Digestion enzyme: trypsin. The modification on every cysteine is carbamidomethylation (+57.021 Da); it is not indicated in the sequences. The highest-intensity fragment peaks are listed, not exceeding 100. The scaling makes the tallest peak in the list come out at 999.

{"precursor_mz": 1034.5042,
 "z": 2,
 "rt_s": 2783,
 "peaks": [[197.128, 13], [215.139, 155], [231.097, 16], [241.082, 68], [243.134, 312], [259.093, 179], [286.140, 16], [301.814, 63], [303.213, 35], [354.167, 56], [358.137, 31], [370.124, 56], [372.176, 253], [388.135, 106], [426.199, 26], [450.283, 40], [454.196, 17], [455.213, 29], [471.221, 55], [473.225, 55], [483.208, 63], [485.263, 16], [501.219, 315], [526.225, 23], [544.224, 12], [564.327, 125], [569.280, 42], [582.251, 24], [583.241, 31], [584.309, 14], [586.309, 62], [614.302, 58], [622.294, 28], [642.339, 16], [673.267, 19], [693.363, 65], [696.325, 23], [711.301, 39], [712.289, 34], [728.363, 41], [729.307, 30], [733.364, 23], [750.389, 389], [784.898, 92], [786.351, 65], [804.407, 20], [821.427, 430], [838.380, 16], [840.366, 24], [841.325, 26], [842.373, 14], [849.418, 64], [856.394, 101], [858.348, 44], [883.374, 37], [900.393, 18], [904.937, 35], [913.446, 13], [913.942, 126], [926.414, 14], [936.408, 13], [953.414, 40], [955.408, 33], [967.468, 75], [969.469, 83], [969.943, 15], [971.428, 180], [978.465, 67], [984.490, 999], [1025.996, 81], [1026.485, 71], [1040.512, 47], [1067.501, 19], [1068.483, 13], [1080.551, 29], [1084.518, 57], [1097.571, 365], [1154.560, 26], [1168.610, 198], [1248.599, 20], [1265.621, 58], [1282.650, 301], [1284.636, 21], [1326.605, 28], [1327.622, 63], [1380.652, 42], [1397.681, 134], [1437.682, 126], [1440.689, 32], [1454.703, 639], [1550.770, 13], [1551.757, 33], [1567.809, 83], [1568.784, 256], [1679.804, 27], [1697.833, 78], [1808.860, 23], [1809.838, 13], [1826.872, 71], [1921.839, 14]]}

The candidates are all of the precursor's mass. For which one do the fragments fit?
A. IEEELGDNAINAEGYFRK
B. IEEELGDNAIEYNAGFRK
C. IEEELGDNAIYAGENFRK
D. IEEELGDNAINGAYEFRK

Answer: C, IEEELGDNAIYAGENFRK. Count the b and y ions that match: 18 for A, 18 for B, 21 for C and 19 for D.

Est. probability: 99%
Peak assignments: y8 = 984.490, y13 = 1454.703, y7 = 821.427, y6 = 750.389, y9 = 1097.571, b4 = 501.219, b2 = 243.134, y11 = 1282.650, b3 = 372.176, y10 = 1168.610, b9 = 971.428, internal EE = 259.093, a2 = 215.139, y12 = 1397.681, y13-17 = 1437.682, y4 = 564.327, internal EEE = 388.135, p-17^2+ = 1025.996, y8-17 = 967.468, internal EE-18 = 241.082, y5 = 693.363, b7 = 786.351, b4-18 = 483.208, a5 = 586.309, y11-17 = 1265.621, b5 = 614.302, b10 = 1084.518, internal EEE-18 = 370.124, b3-18 = 354.167, a4 = 473.225, y12-17 = 1380.652, y3 = 450.283, b9-18 = 953.414, b8-17 = 883.374, y2 = 303.213, internal GDNA = 358.137, y9-17 = 1080.551, y15-17 = 1679.804, y16-17 = 1808.860, y6-17 = 733.364, y7-17 = 804.407, b8 = 900.393, internal LGD = 286.140, internal EE-28 = 231.097, y14-17 = 1550.770, y16^2+ = 913.446